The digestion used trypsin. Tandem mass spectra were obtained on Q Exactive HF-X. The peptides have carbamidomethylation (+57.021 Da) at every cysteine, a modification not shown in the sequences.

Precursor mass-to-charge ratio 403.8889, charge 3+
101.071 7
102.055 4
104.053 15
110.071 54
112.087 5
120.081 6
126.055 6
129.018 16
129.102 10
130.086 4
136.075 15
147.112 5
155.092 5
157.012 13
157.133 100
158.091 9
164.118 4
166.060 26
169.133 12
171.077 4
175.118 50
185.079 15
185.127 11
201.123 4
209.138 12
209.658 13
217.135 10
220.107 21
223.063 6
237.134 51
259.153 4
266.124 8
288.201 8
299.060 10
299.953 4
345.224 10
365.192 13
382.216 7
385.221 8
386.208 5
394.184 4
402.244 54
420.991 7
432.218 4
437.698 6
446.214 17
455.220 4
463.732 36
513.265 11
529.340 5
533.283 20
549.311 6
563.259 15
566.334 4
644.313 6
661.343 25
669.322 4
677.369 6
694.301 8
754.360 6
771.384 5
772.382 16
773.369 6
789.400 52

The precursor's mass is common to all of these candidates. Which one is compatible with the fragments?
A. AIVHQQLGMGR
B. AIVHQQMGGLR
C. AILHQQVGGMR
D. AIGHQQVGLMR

Choice B, AIVHQQMGGLR. Matched ions (b and y): 9 for A, 12 for B, 3 for C and 3 for D.

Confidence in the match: high, 99%
Peak assignments:
175.118	y1
288.201	y2
345.224	y3
402.244	y4
533.283	y5
661.343	y6
789.400	y7
463.732	y8(2+)
513.265	y9(2+)
185.127	b2
549.311	b5
677.369	b6
158.091	y1-NH3
385.221	y4-NH3
644.313	y6-NH3
455.220	y8-NH3(2+)
157.133	a2
209.138	internal VH-CO
237.134	internal VH
266.124	internal HQ
365.192	internal VHQ
394.184	internal HQQ
101.071	immonium Q
104.053	immonium M
110.071	immonium H
112.087	immonium R-NH3